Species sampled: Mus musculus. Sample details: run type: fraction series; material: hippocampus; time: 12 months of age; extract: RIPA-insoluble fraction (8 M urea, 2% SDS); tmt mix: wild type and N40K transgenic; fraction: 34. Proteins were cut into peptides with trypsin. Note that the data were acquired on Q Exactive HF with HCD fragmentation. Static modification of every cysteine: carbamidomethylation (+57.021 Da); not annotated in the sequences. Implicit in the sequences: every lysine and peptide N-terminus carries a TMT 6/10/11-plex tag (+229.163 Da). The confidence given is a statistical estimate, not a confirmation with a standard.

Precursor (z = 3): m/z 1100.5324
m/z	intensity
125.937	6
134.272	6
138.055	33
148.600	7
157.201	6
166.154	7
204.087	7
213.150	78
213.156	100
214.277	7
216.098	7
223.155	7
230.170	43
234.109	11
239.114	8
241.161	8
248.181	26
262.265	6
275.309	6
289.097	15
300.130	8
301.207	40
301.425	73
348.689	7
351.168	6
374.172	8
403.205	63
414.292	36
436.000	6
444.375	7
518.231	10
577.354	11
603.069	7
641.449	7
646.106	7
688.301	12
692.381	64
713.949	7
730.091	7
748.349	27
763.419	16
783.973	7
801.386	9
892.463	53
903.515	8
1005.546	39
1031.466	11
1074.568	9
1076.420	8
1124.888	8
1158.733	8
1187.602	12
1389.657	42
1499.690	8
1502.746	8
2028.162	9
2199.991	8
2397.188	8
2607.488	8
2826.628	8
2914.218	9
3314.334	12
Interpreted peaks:
- 692.381: b4
- 403.205: y3
- 892.463: b6
- 230.170: tag ion
- 1389.657: y13-CH4SO
- 301.207: b1
- 1005.546: b7
- 414.292: b2
- 763.419: b5
- 1187.602: y11-CH4SO
- 688.301: y6-CH4SO
- 1031.466: y18-H2O²⁺
- 577.354: b3
- 518.231: y4
- 801.386: y7-CH4SO
- 1074.568: b8-H2O
- 1502.746: y14-CH4SO
Sequence: ALYDAELSQM(+15.99)QTHISDTSVVLSM(+15.99)DNNR
Confidence: 0.90
Elemental formula: C134[13C]4H224N37[15N]O51S2
Theoretical neutral mass: 3298.5649 Da
Matched intensity: 43%
Precursor neutral mass: 3298.575 Da
Residues whose order the peaks leave open: S8-M23, N25-R27